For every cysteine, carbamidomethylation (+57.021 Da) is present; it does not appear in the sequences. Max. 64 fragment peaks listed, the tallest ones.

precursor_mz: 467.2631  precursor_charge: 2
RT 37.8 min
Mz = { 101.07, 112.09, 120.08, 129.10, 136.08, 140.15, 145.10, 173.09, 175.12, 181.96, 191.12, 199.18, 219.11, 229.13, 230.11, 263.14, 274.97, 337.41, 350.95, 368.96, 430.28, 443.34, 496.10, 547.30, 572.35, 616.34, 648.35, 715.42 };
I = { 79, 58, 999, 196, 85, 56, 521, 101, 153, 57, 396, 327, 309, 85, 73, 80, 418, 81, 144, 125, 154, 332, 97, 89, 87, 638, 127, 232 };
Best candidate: AFVGEIAAR (very high)
Chemical formula: C42H68N12O12; Monoisotopic mass: 932.5080 Da; Precursor mass error: +3.9 ppm; Bonds covered: 4 of 8; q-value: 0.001; Protein match: ATP-grasp domain-containing protein (HMPREF9195_02107, A0AA87TFT6); Residues: 308-316; Residues whose order the peaks leave open: A1-F2, G4-E5, I6-A8
Fragment annotation: 175.12: y1+, 430.28: y4+, 616.34: y6+, 715.42: y7+, 219.11: b2+, 229.13: y2-NH3+, 191.12: a2+, 112.09: immonium R-NH3, 120.08: immonium F

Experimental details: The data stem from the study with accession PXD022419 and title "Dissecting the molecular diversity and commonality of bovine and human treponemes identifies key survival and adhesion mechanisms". Experimental condition: material: cell pellet. For digestion, trypsin was used. For these measurements the instrument was Q Exactive.